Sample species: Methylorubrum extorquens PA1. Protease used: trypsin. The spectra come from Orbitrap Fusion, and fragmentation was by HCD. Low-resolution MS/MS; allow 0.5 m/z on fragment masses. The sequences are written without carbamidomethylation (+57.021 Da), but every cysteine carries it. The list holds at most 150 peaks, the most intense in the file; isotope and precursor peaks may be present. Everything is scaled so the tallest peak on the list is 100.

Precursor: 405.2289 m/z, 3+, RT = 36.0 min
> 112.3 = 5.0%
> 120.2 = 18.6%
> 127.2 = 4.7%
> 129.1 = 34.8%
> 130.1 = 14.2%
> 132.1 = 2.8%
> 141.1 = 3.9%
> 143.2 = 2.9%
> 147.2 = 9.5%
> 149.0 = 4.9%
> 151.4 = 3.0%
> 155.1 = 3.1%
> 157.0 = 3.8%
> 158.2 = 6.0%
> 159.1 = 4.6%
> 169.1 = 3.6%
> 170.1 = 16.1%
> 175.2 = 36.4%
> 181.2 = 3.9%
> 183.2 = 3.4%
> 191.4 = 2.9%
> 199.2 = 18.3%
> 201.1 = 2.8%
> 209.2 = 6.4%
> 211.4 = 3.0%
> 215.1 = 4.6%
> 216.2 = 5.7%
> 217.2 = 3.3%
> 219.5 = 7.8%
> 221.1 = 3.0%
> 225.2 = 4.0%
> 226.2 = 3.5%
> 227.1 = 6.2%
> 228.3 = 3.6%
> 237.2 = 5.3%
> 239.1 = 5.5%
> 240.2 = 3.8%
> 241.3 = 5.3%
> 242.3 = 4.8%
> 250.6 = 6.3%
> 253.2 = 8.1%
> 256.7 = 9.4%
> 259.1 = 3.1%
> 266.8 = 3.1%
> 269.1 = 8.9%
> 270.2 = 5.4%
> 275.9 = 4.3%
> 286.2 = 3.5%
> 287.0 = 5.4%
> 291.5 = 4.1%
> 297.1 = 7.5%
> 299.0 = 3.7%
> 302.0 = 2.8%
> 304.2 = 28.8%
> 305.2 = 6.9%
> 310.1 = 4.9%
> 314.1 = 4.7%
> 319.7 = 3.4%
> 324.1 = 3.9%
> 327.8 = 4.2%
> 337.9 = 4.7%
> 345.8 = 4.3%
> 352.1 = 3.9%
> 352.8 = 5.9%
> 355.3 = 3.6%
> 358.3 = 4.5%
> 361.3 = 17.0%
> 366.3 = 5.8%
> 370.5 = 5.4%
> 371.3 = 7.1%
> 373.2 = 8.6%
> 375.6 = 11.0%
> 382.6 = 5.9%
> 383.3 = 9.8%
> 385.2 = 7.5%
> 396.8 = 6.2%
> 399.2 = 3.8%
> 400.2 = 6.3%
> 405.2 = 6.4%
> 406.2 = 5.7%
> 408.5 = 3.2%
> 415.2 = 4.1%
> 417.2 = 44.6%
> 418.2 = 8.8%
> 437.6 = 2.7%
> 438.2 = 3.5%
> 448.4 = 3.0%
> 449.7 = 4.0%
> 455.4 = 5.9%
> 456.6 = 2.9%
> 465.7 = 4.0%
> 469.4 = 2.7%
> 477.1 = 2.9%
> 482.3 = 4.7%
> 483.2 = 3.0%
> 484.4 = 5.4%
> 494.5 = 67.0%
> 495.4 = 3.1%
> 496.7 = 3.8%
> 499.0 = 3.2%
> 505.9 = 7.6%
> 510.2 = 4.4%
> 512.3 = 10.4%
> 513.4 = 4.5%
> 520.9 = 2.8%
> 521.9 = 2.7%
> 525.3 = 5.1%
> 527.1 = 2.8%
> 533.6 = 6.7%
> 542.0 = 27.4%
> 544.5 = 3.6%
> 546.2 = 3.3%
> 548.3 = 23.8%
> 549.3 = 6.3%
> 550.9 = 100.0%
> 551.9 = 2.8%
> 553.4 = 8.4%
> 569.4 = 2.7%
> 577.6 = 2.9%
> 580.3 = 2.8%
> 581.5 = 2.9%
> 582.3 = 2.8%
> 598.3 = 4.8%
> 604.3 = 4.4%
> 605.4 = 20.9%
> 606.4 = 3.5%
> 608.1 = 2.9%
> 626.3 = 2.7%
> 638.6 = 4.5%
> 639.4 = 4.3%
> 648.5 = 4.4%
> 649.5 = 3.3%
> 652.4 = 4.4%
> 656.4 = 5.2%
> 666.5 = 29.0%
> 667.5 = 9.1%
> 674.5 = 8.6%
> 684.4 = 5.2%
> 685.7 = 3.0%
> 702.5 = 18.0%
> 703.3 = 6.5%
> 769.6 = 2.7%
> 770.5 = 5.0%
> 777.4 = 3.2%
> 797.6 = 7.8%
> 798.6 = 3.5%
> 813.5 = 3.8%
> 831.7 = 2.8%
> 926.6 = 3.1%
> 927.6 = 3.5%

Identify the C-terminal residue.
Residue: arginine (R).

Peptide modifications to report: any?
No modifications to list.

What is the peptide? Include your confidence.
{"LLREPGMLER": "near certain, 99%"}

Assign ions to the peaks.
y1 (175.2) | y2 (304.2) | y3 (417.2) | y4 (548.3) | y5 (605.4) | y6 (702.5) | y8^2 (494.5) | y9^2 (550.9) | b3 (383.3) | b4 (512.3) | b4^2 (256.7) | b6 (666.5) | y9-H2O^2 (542.0) | a2 (199.2) | y3 M+1 (418.2) | b4 M+1 (513.4) | y4 M+1 (549.3) | y5 M+1 (606.4) | b6 M+1 (667.5)

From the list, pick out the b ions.
b3, b4 and b6.

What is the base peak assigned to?
The peak at m/z 550.9 is y9^2: the last 9 residues (LREPGMLER), charge 2+.

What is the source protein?
PTS IIA-like nitrogen regulatory protein PtsN (ptsN, A0A1P8QU14), residues 123 to 132 (shared; other genes: 1).

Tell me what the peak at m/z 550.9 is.
m/z 550.9 is y9^2: the last 9 residues (LREPGMLER), charge 2+.